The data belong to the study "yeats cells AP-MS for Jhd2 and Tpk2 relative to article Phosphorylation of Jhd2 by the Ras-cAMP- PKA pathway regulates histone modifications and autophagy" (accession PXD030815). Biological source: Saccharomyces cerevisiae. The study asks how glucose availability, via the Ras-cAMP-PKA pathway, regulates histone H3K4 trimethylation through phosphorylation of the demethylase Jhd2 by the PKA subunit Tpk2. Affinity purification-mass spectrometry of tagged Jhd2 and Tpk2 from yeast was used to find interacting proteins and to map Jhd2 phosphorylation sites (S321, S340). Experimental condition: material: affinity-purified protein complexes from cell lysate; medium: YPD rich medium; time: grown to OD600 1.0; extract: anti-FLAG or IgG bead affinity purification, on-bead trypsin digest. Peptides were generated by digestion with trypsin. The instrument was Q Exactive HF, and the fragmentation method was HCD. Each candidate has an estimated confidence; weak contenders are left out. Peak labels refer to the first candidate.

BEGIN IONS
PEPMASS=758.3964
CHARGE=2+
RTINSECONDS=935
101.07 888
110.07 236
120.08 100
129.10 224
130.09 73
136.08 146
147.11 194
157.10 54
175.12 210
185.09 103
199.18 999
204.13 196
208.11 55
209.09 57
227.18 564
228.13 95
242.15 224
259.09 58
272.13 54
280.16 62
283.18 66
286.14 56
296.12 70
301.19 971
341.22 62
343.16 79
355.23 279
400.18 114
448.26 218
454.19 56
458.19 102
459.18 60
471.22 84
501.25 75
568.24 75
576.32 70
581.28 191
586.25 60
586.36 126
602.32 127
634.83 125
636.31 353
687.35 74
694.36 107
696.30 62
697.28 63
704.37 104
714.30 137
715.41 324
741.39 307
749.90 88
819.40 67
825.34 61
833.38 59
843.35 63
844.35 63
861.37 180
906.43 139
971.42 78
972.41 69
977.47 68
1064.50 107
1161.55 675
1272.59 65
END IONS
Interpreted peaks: 147.11: y1 +K, 204.13: y2 +G, 301.19: y3 +P, 448.26: y4 +F, 576.32: y5 +Q, 704.37: y6 +Q, 819.40: y7 +D, 906.43: y8 +S, 977.47: y9 +A, 1064.50: y10 +S, 1161.55: y11 +P, 581.28: y11²⁺, 227.18: b2 +II, 355.23: b3 +Q, 129.10: y1-H2O, 130.09: y1-NH3, 283.18: y3-H2O, 687.35: y6-NH3, 1272.59: y12-NH3, 636.31: y12-H2O²⁺, 199.18: a2, 157.10: int. PS-CO, 185.09: int. PS, 242.15: int. IQ, 343.16: int. PSAS, 458.19: int. PSASD, 459.18: int. SDQQ, 501.25: int. QQFP, 586.25: int. PSASDQ, 101.07: immonium Q, 120.08: immonium F
Suggested sequence: IIQPSASDQQFPGK (confidence 0.99)
PTMs: none; Error: +3.5 ppm; Share of listed intensity explained: 68%; Bond coverage: 12 of 13; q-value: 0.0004; Order not fixed by the main ion series: none